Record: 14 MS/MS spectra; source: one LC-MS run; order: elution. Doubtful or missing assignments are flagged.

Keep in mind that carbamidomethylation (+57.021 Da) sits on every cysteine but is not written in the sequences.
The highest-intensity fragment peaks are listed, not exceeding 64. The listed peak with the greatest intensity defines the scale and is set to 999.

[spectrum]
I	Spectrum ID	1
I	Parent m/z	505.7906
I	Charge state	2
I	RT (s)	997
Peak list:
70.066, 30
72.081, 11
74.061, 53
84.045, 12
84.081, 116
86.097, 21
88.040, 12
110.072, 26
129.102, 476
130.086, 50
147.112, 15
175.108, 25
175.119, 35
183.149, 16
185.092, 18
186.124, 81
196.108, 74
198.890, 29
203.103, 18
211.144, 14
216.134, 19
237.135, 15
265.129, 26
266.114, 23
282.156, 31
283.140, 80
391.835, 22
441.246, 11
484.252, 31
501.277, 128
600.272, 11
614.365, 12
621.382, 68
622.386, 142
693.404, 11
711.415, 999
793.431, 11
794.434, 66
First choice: NGKPLPAASR (fairly high)
Calculated monoisotopic mass: 1009.5669 Da
Error: -0.2 ppm
Share of listed intensity explained: 57%
Cleavages seen: 4 of 9
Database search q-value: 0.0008
Peak identities:
70.066: P immonium
84.081: K-NH3 immonium
86.097: L/I immonium
175.119: y1
183.149: internal-PL-CO
186.124: internal-GK
211.144: internal-PL
282.156: b3-H2O
283.140: b3-NH3
484.252: y5-NH3
501.277: y5
614.365: y6
693.404: y7-H2O
711.415: y7

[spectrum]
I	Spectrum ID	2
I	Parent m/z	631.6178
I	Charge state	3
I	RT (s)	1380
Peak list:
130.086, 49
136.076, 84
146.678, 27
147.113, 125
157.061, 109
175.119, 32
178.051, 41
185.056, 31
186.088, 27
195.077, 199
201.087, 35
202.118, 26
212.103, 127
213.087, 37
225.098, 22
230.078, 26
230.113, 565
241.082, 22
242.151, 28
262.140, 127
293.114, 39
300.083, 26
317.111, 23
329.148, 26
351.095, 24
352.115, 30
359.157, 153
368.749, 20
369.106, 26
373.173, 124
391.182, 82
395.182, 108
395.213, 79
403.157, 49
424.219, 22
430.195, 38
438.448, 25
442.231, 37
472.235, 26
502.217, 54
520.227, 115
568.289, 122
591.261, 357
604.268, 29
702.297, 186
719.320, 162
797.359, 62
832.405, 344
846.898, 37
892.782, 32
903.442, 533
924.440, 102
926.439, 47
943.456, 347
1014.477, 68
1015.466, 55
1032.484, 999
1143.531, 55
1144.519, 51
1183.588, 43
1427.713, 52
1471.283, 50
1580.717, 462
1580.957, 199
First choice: SNDNYELNPNKNNNDK (fairly high)
Calculated monoisotopic mass: 1891.8296 Da
Error: +1.0 ppm
Share of listed intensity explained: 15%
Cleavages seen: 5 of 15
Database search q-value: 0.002
Peak identities:
130.086: y1-NH3
136.076: Y immonium
147.113: y1
185.056: b2-NH3
262.140: y2
300.083: b3-NH3
317.111: b3
359.157: y3-NH3
472.235: y8²⁺
604.268: y5
926.439: y8-NH3
943.456: y8

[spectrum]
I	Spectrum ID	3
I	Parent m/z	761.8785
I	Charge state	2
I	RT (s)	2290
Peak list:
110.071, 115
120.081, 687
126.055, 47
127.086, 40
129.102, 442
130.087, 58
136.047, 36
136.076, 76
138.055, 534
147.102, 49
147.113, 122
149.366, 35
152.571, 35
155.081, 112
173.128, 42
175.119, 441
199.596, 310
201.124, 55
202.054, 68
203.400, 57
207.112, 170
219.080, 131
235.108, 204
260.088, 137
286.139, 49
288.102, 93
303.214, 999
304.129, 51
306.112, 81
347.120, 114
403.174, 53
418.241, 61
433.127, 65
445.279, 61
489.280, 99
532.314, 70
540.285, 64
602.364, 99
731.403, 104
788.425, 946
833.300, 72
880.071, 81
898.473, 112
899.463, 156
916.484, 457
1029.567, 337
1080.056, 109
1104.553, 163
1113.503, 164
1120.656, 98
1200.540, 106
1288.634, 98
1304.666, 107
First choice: FSSGDLQGELADKR (high)
Calculated monoisotopic mass: 1521.7423 Da
Error: +0.1 ppm
Share of listed intensity explained: 58%
Cleavages seen: 10 of 13
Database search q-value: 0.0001
Peak identities:
120.081: F immonium
175.119: y1
207.112: a2
235.108: b2
260.088: internal-SGD
286.139: internal-GDL
303.214: y2
304.129: b3-H2O
347.120: internal-SSGD
418.241: y3
489.280: y4
602.364: y5
731.403: y6
788.425: y7
898.473: y8-H2O
899.463: y8-NH3
916.484: y8
1029.567: y9

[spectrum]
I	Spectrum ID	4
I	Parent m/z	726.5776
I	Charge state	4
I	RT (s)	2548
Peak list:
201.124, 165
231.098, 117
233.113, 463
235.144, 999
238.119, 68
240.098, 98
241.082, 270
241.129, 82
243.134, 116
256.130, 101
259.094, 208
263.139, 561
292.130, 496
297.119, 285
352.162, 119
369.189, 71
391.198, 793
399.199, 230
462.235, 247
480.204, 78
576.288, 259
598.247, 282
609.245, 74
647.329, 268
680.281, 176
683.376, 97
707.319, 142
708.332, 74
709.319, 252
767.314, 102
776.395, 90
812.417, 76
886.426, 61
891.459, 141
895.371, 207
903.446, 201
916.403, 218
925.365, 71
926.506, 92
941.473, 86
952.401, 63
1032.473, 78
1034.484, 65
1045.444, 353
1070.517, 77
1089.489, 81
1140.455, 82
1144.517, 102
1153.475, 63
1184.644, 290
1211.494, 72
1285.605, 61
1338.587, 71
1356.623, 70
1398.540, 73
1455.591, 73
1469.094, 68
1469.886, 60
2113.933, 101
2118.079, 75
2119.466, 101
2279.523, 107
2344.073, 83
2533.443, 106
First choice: VYQAGGMPGGMHEASGAGGGSGKGPTIEEVD (low)
Peak identities:
233.113: y2
235.144: a2
238.119: internal-GPT-H2O
256.130: internal-GPT
263.139: b2
391.198: b3
462.235: b4
480.204: internal-PGGMH
609.245: internal-PGGMHE
707.319: b7
1356.623: y15-NH3

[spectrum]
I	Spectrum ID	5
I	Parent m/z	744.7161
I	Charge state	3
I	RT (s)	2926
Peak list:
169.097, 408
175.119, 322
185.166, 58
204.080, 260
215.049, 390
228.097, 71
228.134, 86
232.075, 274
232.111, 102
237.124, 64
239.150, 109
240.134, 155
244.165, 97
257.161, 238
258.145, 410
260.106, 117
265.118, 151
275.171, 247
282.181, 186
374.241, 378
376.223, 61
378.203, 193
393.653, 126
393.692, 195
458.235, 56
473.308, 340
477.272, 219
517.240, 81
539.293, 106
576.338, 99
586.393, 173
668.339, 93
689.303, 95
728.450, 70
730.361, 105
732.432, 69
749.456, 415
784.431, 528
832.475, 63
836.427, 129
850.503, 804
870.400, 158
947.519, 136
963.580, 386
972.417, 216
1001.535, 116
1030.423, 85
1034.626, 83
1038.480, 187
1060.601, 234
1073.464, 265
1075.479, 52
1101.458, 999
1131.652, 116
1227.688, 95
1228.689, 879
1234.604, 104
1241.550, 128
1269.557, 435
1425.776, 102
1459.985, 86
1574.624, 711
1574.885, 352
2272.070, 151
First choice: ACSDVRPGEEPAITYIVVQK (high)
Calculated monoisotopic mass: 2231.1256 Da
Error: +0.4 ppm
Share of listed intensity explained: 49%
Cleavages seen: 12 of 19
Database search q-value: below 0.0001
Peak identities:
204.080: a2
232.075: b2
257.161: y2-H2O
258.145: y2-NH3
275.171: y2
282.181: internal-PAI
374.241: y3
376.223: internal-YIV
378.203: internal-ITY
458.235: internal-SDVR
473.308: y4
477.272: internal-TYIV
586.393: y5
689.303: b6
732.432: y6-NH3
749.456: y6
850.503: y7
963.580: y8
972.417: b9
1034.626: y9
1073.464: a10
1101.458: b10
1241.550: a12
1269.557: b12

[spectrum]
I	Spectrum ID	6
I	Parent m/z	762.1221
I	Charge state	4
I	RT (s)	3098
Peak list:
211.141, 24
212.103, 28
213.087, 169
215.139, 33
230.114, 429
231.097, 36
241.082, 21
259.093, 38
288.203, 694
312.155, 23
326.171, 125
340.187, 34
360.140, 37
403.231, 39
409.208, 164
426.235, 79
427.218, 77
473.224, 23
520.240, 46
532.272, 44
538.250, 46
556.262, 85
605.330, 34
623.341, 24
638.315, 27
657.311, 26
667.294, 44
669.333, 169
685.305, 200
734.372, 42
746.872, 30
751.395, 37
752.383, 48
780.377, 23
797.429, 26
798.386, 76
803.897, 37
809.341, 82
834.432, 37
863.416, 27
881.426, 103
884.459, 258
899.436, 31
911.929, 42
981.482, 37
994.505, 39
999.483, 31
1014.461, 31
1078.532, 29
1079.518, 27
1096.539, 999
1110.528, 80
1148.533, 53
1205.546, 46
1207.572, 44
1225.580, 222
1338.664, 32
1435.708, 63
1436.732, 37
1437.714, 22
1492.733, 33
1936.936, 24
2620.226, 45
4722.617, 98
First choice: TQPVPDLTEEITDNGPIEPDSKHEDIR (high)
Calculated monoisotopic mass: 3044.4575 Da
Error: +0.6 ppm
Share of listed intensity explained: 83%
Cleavages seen: 20 of 26
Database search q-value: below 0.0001
Peak identities:
212.103: b2-H2O
213.087: b2-NH3
215.139: internal-LT
230.114: b2
231.097: internal-TE
241.082: internal-EE-H2O
259.093: internal-EE
288.203: y2
312.155: internal-VPD
326.171: internal-PDL
340.187: internal-PIE
360.140: internal-TEE
403.231: y3
409.208: b4-NH3
426.235: b4
427.218: internal-PDLT
473.224: internal-LTEE
532.272: y4
556.262: internal-PDLTE
623.341: internal-PVPDLT
638.315: b6
669.333: y5
685.305: internal-PDLTEE
734.372: b7-NH3
746.872: y13²⁺
751.395: b7
797.429: y6
803.897: y14²⁺
834.432: b8-H2O
884.459: y7
911.929: y16²⁺
981.482: b9
999.483: y8
1078.532: y9-H2O
1079.518: y9-NH3
1096.539: y9
1110.528: b10
1207.572: y10-H2O
1225.580: y10
1338.664: y11
1435.708: y12
1492.733: y13
2620.226: y23

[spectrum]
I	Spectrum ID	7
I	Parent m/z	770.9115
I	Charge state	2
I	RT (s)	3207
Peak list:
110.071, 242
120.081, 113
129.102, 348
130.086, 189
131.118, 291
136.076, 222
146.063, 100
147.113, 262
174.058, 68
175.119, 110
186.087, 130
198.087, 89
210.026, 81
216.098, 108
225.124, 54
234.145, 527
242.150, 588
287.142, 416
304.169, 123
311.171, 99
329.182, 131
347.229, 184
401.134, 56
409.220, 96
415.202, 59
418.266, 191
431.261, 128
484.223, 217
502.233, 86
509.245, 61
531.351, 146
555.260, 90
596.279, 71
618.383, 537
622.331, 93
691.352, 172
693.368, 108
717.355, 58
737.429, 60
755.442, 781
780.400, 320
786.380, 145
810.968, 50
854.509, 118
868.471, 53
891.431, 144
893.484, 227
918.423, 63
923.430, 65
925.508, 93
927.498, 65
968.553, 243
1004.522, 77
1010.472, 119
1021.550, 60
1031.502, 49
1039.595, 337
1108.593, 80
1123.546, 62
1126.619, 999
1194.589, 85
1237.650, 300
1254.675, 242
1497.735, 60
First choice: [Acetyl]-MLQSANVHSLALSK (high)
Calculated monoisotopic mass: 1539.8079 Da
Error: +0.3 ppm
Share of listed intensity explained: 73%
Cleavages seen: 13 of 13
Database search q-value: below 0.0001
Peak identities:
110.071: H immonium
129.102: y1-H2O
130.086: y1-NH3
146.063: a1
147.113: y1
174.058: b1
186.087: internal-AN
198.087: internal-QS-H2O
216.098: internal-QS
234.145: y2
242.150: internal-LQ
287.142: b2
311.171: internal-LQS-H2O
329.182: internal-LQS
347.229: y3
409.220: internal-HSLA
415.202: b3
418.266: y4
484.223: b4-H2O
502.233: b4
531.351: y5
555.260: b5-H2O
618.383: y6
737.429: y7-H2O
755.442: y7
786.380: b7
854.509: y8
968.553: y9
1010.472: b9
1039.595: y10
1123.546: b10
1126.619: y11
1194.589: b11
1237.650: y12-NH3
1254.675: y12

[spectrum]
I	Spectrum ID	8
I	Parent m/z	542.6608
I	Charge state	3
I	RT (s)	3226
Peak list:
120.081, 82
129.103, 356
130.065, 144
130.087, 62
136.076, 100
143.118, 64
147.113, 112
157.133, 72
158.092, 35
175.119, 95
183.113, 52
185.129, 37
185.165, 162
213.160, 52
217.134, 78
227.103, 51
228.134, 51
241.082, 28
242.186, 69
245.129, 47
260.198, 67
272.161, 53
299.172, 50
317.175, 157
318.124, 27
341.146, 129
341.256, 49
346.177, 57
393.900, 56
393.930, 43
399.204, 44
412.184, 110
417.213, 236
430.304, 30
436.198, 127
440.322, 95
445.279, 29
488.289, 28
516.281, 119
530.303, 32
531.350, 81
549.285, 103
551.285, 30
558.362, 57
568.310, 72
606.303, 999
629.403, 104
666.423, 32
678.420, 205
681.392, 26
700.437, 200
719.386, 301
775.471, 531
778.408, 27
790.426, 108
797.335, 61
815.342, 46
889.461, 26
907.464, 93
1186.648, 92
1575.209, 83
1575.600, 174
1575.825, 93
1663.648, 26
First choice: VLKVPENAPFTAVLK (high)
Calculated monoisotopic mass: 1624.9552 Da
Error: +3.3 ppm
Share of listed intensity explained: 40%
Cleavages seen: 10 of 14
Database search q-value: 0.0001
Peak identities:
120.081: F immonium
129.103: y1-H2O
130.087: y1-NH3
147.113: y1
185.165: a2
213.160: b2
260.198: y2
272.161: internal-TAV
341.146: internal-PEN
341.256: b3
346.177: internal-PFT
412.184: internal-PENA
417.213: internal-APFT
430.304: y4
440.322: b4
516.281: internal-PFTAV
531.350: y5
666.423: b6
678.420: y6
775.471: y7
1186.648: y11
Likely co-fragmented peptide: LKGYTSWAIGLTCR, 3+, precursor 542.62. Ions: y1 175.119, b2 242.186, y3 436.198, y4 549.285, y5 606.303, y6 719.386, y7 790.426, b8 907.464

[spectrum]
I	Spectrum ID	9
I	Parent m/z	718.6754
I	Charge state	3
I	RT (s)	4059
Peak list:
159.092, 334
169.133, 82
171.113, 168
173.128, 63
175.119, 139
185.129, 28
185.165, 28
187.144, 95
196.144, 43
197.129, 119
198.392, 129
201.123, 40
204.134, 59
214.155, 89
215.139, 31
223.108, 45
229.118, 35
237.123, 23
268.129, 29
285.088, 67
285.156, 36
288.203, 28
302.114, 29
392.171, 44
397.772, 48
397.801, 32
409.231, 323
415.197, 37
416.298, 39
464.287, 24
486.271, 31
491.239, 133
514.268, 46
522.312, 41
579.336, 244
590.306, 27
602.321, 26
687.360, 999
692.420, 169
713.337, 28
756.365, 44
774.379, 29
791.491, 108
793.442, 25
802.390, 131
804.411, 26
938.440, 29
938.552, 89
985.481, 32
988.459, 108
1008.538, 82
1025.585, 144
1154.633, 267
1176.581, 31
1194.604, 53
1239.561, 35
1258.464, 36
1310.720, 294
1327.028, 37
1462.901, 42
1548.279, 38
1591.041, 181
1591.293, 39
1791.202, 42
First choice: QGVFVAGDAASYWDPVVGCR (high)
Calculated monoisotopic mass: 2153.0000 Da
Error: +2.0 ppm
Share of listed intensity explained: 37%
Cleavages seen: 10 of 19
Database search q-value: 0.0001
Peak identities:
159.092: W immonium
175.119: y1
268.129: b3-NH3
285.156: b3
392.171: y3
415.197: b4-NH3
491.239: y4
514.268: b5-NH3
590.306: y5
602.321: b6
687.360: y6
756.365: b8-H2O
774.379: b8
802.390: y7
985.481: b11-H2O
988.459: y8
Likely co-fragmented peptide: AVIDSSSALGVESFVIGIPHR, 3+, precursor 718.72. Ions: b2 171.113, y3 409.231, y4 522.312, y5 579.336, y6 692.420, y7 791.491, y8 938.552, y9 1025.585, y10 1154.633, y12 1310.720

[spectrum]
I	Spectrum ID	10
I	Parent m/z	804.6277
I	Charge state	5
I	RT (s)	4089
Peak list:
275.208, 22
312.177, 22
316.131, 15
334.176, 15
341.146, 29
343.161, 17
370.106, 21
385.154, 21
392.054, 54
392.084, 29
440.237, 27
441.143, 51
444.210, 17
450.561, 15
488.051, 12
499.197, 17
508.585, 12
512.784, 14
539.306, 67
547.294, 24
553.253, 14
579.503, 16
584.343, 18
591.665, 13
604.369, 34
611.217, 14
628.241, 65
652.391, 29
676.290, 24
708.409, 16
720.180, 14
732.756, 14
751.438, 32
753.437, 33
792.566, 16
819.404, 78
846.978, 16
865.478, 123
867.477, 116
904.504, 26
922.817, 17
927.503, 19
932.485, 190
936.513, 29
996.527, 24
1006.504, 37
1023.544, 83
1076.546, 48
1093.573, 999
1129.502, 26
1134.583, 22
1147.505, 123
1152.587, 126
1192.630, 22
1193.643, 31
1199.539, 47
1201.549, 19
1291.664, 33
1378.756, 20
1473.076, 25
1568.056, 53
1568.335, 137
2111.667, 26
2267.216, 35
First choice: KVEWEFIPTSGLKPGMHITGGDIYGIVPENTLVQHR (fairly high)
Calculated monoisotopic mass: 4018.0775 Da
Error: +6.1 ppm
Share of listed intensity explained: 52%
Cleavages seen: 11 of 35
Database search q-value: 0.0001
Peak identities:
312.177: y2
316.131: internal-EW
334.176: internal-IYG
341.146: internal-PEN
343.161: internal-PTSG
440.237: y3
539.306: y4
547.294: y9²⁺
584.343: internal-PTSGLK
652.391: y5
753.437: y6
819.404: b6
867.477: y7
932.485: b7
996.527: y8
1093.573: y9
1192.630: y10
1193.643: y10 iso1

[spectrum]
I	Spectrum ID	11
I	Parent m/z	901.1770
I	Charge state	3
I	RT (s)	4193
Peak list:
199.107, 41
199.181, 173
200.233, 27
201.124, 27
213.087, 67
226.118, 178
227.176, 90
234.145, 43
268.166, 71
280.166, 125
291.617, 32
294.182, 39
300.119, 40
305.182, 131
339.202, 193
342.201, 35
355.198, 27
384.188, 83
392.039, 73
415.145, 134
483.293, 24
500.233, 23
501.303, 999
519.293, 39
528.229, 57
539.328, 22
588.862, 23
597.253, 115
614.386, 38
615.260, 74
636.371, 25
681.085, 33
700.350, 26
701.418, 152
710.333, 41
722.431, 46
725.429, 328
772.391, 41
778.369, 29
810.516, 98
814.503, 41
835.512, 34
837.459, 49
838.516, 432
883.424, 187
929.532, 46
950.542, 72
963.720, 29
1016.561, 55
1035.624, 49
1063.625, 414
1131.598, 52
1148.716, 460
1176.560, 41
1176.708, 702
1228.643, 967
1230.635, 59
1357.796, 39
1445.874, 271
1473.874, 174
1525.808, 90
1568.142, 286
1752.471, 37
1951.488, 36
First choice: LLDINRIPQLPTVPDSDLSIPVASK (high)
Calculated monoisotopic mass: 2700.5062 Da
Error: +1.1 ppm
Share of listed intensity explained: 80%
Cleavages seen: 16 of 24
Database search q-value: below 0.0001
Peak identities:
199.107: internal-PT
199.181: a2
201.124: internal-TV
213.087: internal-PD
226.118: internal-PQ
227.176: b2
234.145: y2
268.166: internal-PVA
300.119: internal-PDS
305.182: y3
339.202: internal-IPQ
342.201: b3
355.198: internal-PVAS
415.145: internal-PDSD
483.293: y5-H2O
501.303: y5
528.229: internal-PDSDL
588.862: b10²⁺
614.386: y6
615.260: internal-PDSDLS
636.371: internal-PQLPTV
701.418: y7
725.429: b6
810.516: a7
814.503: y8
838.516: b7
929.532: y9
1016.561: y10
1035.624: a9
1063.625: b9
1131.598: y11
1148.716: a10
1176.708: b10
1228.643: y12
1445.874: a13
1473.874: b13
1525.808: y15

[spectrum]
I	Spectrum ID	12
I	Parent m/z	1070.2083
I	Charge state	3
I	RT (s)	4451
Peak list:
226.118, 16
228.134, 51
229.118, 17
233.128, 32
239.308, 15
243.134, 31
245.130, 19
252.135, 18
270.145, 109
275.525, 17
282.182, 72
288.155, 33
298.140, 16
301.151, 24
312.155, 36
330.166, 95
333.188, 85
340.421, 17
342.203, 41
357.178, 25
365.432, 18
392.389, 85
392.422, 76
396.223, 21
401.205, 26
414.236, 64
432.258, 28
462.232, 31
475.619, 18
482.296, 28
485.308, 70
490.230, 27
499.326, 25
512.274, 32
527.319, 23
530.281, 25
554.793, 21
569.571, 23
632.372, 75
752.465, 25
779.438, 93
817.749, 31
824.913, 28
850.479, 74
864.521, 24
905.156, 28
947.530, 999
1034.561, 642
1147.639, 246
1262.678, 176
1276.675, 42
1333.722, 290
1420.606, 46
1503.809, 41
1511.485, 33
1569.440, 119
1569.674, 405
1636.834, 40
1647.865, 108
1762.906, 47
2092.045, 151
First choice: LSVNLDGYLDDNKNSGGIADLSPAFSLVGTR (fairly high)
Calculated monoisotopic mass: 3207.6048 Da
Error: -0.5 ppm
Share of listed intensity explained: 61%
Cleavages seen: 14 of 30
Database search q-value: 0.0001
Peak identities:
228.134: internal-NL
229.118: internal-LD
282.182: b3-H2O
301.151: internal-SVN
333.188: y3
357.178: internal-GIAD
396.223: b4-H2O
414.236: b4
432.258: y4
499.326: a5
527.319: b5
632.372: y6
779.438: y7
850.479: y8
947.530: y9
1034.561: y10
1147.639: y11
1262.678: y12
1333.722: y13
1503.809: y15
1647.865: y17

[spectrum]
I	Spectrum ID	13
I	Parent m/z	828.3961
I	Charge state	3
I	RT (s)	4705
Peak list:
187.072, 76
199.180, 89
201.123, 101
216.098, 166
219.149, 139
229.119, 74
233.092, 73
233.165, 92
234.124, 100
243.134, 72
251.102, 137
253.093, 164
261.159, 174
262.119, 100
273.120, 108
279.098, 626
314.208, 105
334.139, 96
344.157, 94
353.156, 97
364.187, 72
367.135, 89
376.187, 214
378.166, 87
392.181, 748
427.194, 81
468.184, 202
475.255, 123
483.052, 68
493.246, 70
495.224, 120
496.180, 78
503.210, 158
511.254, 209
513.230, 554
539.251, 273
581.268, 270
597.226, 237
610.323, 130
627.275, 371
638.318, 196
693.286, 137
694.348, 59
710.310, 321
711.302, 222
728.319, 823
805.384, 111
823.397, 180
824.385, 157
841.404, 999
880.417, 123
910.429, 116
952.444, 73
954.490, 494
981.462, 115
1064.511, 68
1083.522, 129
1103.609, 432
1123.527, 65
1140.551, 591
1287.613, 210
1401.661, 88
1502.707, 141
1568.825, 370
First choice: YDLFVGSQATNFGEILTNHDEL (high)
Calculated monoisotopic mass: 2482.1652 Da
Error: +0.5 ppm
Share of listed intensity explained: 78%
Cleavages seen: 15 of 21
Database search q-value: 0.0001
Peak identities:
187.072: internal-GE
201.123: internal-DL-CO
216.098: internal-SQ
229.119: internal-DL
233.165: internal-LF-CO
234.124: internal-NF-CO
243.134: y2-H2O
251.102: a2
253.093: internal-HD
261.159: internal-LF
262.119: internal-NF
273.120: internal-GSQ
279.098: b2
334.139: internal-FGE
344.157: internal-GSQA
353.156: internal-TNH
364.187: a3
367.135: internal-NHD
376.187: internal-DLF
392.181: b3
468.184: internal-TNHD
475.255: internal-DLFV
495.224: y4-H2O
496.180: internal-NHDE
511.254: a4
513.230: y4
539.251: b4
610.323: a5
627.275: y5
638.318: b5
710.310: y6-H2O
728.319: y6
823.397: y7-H2O
824.385: y7-NH3
841.404: y7
910.429: b8
954.490: y8
981.462: b9
1064.511: b10-H2O
1083.522: y9
1123.527: y10-NH3
1140.551: y10
1287.613: y11
1401.661: y12
1502.707: y13

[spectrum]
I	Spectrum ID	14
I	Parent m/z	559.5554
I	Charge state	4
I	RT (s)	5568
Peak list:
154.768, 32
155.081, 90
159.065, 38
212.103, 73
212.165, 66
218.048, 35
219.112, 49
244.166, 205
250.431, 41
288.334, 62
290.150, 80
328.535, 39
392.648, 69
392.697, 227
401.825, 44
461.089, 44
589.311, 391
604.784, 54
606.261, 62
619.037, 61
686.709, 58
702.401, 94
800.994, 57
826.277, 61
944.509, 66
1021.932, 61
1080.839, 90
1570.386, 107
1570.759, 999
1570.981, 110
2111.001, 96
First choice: GPGTAFAFAMKLVELLCGKPK (fairly high)
Calculated monoisotopic mass: 2234.1956 Da
Error: -1.4 ppm
Share of listed intensity explained: 26%
Cleavages seen: 5 of 20
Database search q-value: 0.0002
Peak identities:
155.081: b2
212.103: b3
244.166: y2
290.150: internal-AFA
589.311: y5
702.401: y6

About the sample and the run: The sample is from Schistosoma mansoni. The sample: material: esophageal fragment; time: adult, 45 days after mouse infection. The protease here was trypsin.